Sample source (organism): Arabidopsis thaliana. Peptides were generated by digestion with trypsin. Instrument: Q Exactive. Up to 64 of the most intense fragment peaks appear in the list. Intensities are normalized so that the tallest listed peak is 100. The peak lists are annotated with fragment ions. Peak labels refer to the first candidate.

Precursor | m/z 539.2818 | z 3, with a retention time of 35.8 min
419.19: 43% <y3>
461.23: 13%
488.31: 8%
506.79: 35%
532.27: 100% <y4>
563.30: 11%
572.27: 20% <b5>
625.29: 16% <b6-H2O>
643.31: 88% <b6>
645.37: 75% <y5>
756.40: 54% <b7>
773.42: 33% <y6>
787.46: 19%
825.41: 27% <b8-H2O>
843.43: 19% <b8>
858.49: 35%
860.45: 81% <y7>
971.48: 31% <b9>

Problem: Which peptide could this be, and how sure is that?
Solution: KADEQALSQLLEDR
Conf.: very strong

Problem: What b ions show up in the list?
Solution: b5, b6, b7, b8 and b9.

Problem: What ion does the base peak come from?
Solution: That's y4 at m/z 532.27, in other words the last 4 residues (LEDR), charge 1+.